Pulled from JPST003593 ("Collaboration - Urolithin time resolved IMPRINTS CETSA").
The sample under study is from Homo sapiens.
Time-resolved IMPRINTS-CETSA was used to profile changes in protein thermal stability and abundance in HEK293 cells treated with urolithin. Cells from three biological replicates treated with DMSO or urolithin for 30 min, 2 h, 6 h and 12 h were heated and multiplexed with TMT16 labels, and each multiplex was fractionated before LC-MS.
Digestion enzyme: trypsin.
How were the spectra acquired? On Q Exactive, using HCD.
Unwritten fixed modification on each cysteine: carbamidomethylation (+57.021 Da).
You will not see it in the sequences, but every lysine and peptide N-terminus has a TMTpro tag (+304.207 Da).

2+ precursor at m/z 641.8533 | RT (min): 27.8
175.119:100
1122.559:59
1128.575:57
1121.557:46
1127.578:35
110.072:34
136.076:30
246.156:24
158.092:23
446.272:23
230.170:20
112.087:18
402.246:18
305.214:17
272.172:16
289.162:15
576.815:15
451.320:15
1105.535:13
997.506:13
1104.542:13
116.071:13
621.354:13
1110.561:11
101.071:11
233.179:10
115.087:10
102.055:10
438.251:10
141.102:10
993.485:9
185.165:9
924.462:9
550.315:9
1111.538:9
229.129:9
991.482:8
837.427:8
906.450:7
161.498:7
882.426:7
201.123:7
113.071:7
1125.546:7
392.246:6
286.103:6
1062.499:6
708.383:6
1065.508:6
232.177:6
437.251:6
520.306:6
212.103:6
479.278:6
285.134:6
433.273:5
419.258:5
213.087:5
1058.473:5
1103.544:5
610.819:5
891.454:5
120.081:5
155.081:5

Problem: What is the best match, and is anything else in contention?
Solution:
1. SSAASESLAR (prob. 90%)

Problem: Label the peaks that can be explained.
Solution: 102.055 -> E immonium | 112.087 -> R-NH3 immonium | 158.092 -> y1-NH3 | 175.119 -> y1 | 229.129 -> y2-NH3 | 246.156 -> y2 | 305.214 -> cleaved tag | 392.246 -> b1 | 446.272 -> y4 | 479.278 -> b2 | 550.315 -> b3 | 621.354 -> b4 | 708.383 -> b5 | 837.427 -> b6 | 891.454 -> y9 | 906.450 -> b7-H2O | 924.462 -> b7

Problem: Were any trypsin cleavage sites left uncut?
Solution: The peptide contains none.